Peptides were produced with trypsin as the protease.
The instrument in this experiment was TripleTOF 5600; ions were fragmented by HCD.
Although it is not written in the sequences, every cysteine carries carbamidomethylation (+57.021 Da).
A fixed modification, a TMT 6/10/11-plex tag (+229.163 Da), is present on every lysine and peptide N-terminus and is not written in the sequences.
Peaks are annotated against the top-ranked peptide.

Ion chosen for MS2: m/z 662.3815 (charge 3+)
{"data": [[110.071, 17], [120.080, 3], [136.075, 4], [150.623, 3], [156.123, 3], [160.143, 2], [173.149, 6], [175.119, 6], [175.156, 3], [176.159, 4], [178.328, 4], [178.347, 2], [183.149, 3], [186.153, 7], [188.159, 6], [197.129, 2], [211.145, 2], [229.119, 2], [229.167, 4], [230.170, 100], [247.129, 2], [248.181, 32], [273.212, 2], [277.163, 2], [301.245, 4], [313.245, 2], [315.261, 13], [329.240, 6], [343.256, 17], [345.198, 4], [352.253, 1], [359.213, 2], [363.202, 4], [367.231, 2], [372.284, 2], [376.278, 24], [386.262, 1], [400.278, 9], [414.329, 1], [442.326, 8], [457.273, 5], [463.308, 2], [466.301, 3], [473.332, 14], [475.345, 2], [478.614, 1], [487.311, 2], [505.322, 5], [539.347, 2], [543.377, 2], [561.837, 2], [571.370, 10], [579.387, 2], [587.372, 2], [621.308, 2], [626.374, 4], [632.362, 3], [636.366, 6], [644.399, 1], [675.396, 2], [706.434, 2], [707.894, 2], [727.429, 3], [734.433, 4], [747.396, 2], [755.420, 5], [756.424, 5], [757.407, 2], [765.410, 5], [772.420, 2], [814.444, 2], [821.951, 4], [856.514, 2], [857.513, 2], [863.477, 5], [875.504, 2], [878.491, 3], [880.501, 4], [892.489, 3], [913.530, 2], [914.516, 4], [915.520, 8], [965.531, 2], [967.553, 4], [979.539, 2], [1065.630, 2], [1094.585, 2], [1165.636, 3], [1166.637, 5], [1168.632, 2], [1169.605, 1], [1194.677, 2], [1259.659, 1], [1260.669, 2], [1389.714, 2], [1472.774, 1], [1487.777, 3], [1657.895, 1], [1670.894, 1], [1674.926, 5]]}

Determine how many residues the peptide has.
It has 10 residues.

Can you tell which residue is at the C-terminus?
The residue is lysine (K).

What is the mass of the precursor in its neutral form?
1984.123 Da, from (m/z − 1.00728) × 3.

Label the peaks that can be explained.
136.075 = immonium Y, 230.170 = intact tag, 315.261 = a1, 343.256 = b1, 376.278 = y1, 414.329 = a2, 442.326 = b2, 487.311 = y2-H2O, 505.322 = y2, 543.377 = a3, 561.837 = y5 2+, 571.370 = b3, 636.366 = y3, 675.396 = b7 2+, 706.434 = a4, 707.894 = y7 2+, 734.433 = b4, 747.396 = y4-H2O, 765.410 = y4, 772.420 = y8 2+, 821.951 = y9 2+, 863.477 = b5

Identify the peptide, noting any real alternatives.
IVEYEKEMEK
Confidence in the match: 99%

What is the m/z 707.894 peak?
The identity of the m/z 707.894 peak is y7 2+: the last 7 residues (YEKEMEK), charge 2+.